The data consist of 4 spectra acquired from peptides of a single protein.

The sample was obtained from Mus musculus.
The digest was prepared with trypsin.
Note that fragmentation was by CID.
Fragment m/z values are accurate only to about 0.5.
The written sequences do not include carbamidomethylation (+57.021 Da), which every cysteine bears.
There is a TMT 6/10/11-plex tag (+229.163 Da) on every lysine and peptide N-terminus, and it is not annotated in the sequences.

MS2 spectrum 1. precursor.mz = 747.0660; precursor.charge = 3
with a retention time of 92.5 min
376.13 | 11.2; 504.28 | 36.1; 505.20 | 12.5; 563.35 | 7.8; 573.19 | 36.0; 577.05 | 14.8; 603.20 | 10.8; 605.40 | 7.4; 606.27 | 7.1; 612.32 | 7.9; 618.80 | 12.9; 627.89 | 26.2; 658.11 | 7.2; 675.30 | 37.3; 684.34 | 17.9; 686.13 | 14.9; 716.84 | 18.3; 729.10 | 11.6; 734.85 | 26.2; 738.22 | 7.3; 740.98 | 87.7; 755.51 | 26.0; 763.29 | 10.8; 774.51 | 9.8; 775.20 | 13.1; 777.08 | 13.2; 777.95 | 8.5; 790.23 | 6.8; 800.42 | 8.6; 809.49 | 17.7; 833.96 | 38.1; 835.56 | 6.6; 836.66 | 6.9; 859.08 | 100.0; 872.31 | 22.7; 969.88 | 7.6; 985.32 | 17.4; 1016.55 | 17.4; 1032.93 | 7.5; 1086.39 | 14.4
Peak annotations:
mz,ion
833.96,b12(2+)
675.30,b10-H2O(2+)
573.19,y4
627.89,b9(2+)
872.31,y6
684.34,b10(2+)
1016.55,b7
985.32,y7
686.13,y5
577.05,b8(2+)
1086.39,y8
618.80,b9-H2O(2+)
603.20,y9-H2O(2+)
612.32,y9(2+)
969.88,y15(2+)
1032.93,b15(2+)
658.11,b4
Possible sequences:
1) APFITQEHTLWLPWDR (99%)

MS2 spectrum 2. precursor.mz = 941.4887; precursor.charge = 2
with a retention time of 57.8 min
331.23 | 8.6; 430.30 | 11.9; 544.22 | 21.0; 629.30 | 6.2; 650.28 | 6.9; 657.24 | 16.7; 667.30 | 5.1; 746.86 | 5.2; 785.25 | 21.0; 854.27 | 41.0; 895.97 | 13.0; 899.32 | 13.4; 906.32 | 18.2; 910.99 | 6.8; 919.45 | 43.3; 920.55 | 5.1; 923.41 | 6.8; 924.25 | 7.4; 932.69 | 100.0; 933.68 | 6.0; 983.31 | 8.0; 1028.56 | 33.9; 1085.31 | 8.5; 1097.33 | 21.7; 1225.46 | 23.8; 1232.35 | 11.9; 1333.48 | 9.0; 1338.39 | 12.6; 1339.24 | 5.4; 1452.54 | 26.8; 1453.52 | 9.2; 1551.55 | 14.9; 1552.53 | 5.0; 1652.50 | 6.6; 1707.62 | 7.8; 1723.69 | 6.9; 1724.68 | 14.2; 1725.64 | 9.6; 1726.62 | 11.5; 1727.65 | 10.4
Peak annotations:
mz,ion
932.69,parent-H2O(2+)
854.27,y7
1028.56,b7
1452.54,y12
1225.46,y10
1097.33,y9
785.25,b5
544.22,b3
657.24,b4
1551.55,y13
899.32,b6
1338.39,y11
1232.35,b9
430.30,b2
1453.52,y12 iso1
1333.48,b10
331.23,b1
1085.31,b8
983.31,y8
1707.62,b13
650.28,y5
629.30,a4
1339.24,y11 iso1
1552.53,y13 iso1
Possible sequences:
1) TVNLQNEGFTCTIR (99%)

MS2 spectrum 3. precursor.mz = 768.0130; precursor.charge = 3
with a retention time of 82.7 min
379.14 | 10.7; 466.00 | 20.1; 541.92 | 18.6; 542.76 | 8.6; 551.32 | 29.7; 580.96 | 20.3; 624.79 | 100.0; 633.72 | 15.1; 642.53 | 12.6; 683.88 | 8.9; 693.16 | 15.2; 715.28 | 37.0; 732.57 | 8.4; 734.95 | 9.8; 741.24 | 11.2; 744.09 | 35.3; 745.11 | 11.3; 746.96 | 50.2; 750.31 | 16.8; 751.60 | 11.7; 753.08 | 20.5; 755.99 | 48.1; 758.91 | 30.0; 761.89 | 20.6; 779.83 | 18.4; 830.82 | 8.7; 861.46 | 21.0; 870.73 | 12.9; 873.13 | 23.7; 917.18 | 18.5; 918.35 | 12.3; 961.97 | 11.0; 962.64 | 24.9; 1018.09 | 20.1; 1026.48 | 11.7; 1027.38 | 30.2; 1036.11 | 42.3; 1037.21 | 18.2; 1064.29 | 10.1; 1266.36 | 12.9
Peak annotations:
mz,ion
624.79,b9-H2O(2+)
1036.11,y8 or b15(2+)
715.28,b10(2+)
744.09,y6
962.64,b14(2+)
873.13,y7
861.46,b12(2+)
761.89,parent-H2O(3+)
580.96,y5
466.00,y4
917.18,b6
779.83,b11(2+)
693.16,y11(2+)
633.72,b9(2+) or y10-H2O(2+)
1266.36,b9
642.53,y10(2+)
918.35,b6 iso1
745.11,y6 iso1
1064.29,b16(2+)
Possible sequences:
1) SNENGWTTFYEYDSFGR (99%)

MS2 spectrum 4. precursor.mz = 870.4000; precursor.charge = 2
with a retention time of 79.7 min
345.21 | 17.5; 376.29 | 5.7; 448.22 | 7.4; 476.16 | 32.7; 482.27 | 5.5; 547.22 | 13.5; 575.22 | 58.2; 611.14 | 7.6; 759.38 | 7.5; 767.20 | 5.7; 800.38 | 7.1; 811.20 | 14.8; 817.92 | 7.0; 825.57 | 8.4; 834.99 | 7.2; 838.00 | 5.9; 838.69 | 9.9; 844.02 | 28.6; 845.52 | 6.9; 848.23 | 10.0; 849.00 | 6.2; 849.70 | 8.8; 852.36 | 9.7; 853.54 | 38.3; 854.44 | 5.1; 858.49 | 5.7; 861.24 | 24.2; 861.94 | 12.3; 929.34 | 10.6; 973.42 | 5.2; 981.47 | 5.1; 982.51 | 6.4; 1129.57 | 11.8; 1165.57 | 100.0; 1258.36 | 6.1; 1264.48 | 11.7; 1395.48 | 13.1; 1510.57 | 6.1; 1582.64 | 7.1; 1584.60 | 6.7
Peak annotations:
mz,ion
1165.57,y9
575.22,b3
476.16,b2
861.24,parent-H2O(2+)
345.21,b1
811.20,y6
547.22,a3
1395.48,y11
1129.57,b8
1264.48,y10
929.34,b6
611.14,y4
448.22,a2
800.38,b5
982.51,b7-H2O
1258.36,b9
482.27,y3
Possible sequences:
1) DMVPQEAEEFCR (99%)

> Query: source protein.
Teneurin-4 (Tenm4, Q3UHK6).